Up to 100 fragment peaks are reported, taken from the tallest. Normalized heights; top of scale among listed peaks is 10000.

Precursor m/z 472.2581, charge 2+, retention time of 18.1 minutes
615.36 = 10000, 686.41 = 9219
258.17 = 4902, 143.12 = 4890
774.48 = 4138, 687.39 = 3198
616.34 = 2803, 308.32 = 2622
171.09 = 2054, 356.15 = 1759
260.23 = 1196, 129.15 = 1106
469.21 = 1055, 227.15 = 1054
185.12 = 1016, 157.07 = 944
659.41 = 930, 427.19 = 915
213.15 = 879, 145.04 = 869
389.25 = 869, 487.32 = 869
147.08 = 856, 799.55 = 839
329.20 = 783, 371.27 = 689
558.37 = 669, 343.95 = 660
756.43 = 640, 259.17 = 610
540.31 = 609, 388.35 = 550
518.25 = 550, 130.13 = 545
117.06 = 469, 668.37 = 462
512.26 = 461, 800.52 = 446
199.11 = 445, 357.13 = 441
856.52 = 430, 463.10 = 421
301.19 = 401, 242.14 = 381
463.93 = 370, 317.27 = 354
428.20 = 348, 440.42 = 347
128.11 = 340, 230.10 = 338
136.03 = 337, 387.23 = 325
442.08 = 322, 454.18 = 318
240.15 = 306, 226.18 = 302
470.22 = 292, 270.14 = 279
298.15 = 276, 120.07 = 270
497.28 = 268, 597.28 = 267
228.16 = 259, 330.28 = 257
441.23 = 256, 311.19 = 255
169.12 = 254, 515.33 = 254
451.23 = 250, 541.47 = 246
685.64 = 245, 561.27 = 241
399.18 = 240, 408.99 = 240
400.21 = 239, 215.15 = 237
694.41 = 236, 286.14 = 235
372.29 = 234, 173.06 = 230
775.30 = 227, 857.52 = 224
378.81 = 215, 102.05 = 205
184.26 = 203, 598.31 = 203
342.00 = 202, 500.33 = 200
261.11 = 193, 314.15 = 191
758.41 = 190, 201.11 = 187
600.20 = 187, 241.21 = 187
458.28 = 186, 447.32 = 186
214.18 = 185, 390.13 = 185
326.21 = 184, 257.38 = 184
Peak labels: 147.08 [y1 +K] | 260.23 [y2 +L] | 389.25 [y3 +E] | 518.25 [y4 +E] | 615.36 [y5 +P] | 308.32 [y5^2] | 686.41 [y6 +A] | 799.55 [y7 +I] | 856.52 [y8 +G] | 145.04 [b2 +SG] | 258.17 [b3 +I] | 329.20 [b4 +A] | 129.15 [y1-18] | 371.27 [y3-18] | 500.33 [y4-18] | 668.37 [y6-18] | 240.15 [b3-18] | 311.19 [b4-18] | 117.06 [a2] | 230.10 [a3] | 390.13 [y3 13C] | 616.34 [y5 13C] | 687.39 [y6 13C] | 800.52 [y7 13C] | 857.52 [y8 13C]
Peptide candidates: {"SGIAPEELK": 0.99}
Modifications: none; Calculated monoisotopic mass: 942.5022 Da; Precursor error: -0.6 ppm; Intensity explained: 52%; Source protein: Pyridoxal phosphate homeostasis protein (Ccel_0415, B8I5Y2); Location: 139-147; Organism: Ruminiclostridium cellulolyticum; Residues the ladder does not order: none

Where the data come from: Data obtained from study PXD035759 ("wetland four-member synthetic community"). Sample conditions: organism: Ruminiclostridium cellulolyticum + Desulfovibrio vulgaris + Methanospirillum hungatei + Methanosaeta concilii; strain: H10 + Hildenborough + JF-1 + GP6; material: cells (quad-culture cell pellet); medium: modified VM medium with 10 g/L cellulose. Protein cleavage by trypsin. Instrument = LTQ Orbitrap Elite; fragmentation = HCD. The fragment scans are low resolution (about ±0.5 m/z).